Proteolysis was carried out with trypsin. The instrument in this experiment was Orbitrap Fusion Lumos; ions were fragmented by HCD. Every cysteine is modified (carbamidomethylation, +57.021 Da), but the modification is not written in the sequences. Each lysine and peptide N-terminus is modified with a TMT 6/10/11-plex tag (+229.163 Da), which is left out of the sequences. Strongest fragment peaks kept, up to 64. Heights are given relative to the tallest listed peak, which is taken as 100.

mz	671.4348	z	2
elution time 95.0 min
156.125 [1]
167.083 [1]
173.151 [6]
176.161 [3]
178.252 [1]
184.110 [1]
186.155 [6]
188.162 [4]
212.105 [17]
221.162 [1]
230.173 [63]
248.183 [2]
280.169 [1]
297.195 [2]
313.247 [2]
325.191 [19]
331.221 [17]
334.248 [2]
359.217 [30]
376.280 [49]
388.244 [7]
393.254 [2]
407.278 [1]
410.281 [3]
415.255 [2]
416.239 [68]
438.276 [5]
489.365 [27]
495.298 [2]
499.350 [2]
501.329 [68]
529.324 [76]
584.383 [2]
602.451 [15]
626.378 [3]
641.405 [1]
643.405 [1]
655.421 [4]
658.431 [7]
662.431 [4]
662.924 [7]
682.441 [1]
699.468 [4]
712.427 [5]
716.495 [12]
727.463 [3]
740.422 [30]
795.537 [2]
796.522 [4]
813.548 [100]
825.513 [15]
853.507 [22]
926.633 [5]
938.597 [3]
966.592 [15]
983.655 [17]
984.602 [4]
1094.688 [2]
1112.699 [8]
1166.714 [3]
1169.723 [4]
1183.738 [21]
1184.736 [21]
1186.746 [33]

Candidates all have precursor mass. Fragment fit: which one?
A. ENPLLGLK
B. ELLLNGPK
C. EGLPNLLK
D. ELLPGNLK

Choice C, EGLPNLLK.

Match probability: 99%
Matched peaks: 813.548 y5, 529.324 b3, 501.329 a3, 416.239 b2, 230.173 cleaved tag, 376.280 y1, 359.217 b1, 740.422 b5, 489.365 y2, 853.507 b6, 325.191 internal-LPN, 331.221 a1, 212.105 internal-PN, 983.655 y7, 966.592 b7, 602.451 y3, 825.513 a6, 716.495 y4, 662.924 parent-NH3(2+), 388.244 a2, 712.427 a5, 926.633 y6, 438.276 internal-LPNL, 699.468 y4-NH3, 662.431 parent-H2O(2+), 796.522 y5-NH3, 938.597 a7, 626.378 b4, 184.110 internal-PN-CO, 407.278 y5(2+)